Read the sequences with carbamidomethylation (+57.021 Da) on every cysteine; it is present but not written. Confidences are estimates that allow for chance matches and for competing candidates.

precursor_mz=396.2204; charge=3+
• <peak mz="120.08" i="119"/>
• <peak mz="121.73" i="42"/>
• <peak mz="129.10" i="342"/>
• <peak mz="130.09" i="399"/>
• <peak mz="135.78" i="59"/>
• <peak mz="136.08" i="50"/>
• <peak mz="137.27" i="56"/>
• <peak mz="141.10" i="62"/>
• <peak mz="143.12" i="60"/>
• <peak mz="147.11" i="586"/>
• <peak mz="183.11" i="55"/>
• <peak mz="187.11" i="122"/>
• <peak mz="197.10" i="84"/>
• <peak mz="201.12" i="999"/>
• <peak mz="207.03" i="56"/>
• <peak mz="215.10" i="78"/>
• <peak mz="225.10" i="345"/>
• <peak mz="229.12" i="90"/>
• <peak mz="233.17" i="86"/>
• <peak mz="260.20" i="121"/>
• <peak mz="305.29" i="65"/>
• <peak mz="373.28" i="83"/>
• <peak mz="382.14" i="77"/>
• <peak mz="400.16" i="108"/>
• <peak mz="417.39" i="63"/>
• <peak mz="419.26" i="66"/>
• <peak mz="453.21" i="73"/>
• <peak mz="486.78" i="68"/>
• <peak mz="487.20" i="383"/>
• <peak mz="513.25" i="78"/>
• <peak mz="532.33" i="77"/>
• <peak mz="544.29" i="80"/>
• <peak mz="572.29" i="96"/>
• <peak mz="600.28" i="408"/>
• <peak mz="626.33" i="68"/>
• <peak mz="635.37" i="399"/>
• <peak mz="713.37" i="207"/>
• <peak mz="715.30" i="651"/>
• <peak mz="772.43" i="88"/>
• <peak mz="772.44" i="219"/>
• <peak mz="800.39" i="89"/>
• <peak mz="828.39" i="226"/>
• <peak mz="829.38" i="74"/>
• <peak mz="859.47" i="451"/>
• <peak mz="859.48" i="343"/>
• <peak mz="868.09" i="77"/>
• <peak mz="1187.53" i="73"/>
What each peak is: y1 (147.11) | y2 (260.20) | y3 (373.28) | y5 (635.37) | y6 (772.44) | y7 (859.47) | y8++ (486.78) | y9++ (544.29) | b2 (215.10) | y1-H2O (129.10) | y1-NH3 (130.09) | a2 (187.11) | internal HFD (400.16) | internal SHFD (487.20) | internal HFDL (513.25) | Imm-F (120.08)
Possible peptides: {"VDISHFDLLK": "99%"}
Modifications: none | Calculated mass: 1185.6394 Da | Bonds covered: 8 of 9 | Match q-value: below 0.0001 | Precursor neutral mass: 1185.639 Da

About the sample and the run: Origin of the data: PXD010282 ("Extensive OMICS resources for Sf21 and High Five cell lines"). The study's record names Spodoptera frugiperda and Trichoplusia ni. Recorded for this sample: strain: High Five; material: cells; extract: tryptic peptides, high pH reversed-phase prefractionated; method: MaxQuant Andromeda peak list, HCD FTMS. Protease used: trypsin. Fragment peaks have been charge-reduced to 1+ wherever their charge could be determined.